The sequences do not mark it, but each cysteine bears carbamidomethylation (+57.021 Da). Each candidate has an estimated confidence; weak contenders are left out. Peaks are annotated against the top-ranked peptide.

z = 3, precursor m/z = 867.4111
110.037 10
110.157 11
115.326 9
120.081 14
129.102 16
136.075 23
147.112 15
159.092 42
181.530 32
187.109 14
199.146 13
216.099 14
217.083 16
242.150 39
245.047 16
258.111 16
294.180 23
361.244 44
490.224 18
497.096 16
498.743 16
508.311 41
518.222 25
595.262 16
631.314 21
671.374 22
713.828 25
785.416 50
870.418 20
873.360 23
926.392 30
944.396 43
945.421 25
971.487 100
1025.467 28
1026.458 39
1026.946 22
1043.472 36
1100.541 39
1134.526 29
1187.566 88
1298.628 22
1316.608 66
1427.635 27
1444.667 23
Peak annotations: 147.112 = y1 | 361.244 = y3 | 508.311 = y4 | 671.374 = y5 | 785.416 = y6 | 971.487 = y7 | 1100.541 = y8 | 1187.566 = y9 | 1316.608 = y10 | 1444.667 = y11 | 187.109 = b2 | 595.262 = b6 | 873.360 = b8 | 944.396 = b9 | 1043.472 = b10 | 129.102 = y1-H2O | 1427.635 = y11-NH3 | 713.828 = y11-H2O²⁺ | 490.224 = b5-H2O | 926.392 = b9-H2O | 1025.467 = b10-H2O | 217.083 = internal ES | 242.150 = internal LQ | 120.081 = imm F | 136.075 = imm Y | 159.092 = imm W
Assignment: VSGTYSYDAVLQESEWNYFTLK [0.99]
PTMs: none | Precursor mass error: -0.1 ppm | Residues whose order the peaks leave open: V1-S2, G3-S6, Y7-D8, T20-L21

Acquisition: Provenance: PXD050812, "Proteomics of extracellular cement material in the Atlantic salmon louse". Organism(s): Lepeophtheirus salmonis. Conditions of this sample: material: cement (egg string material); time: adult female; extract: SDS-PAGE gel band at 100 kDa. Proteolysis: trypsin. The instrument was Orbitrap Eclipse, and the fragmentation method was HCD.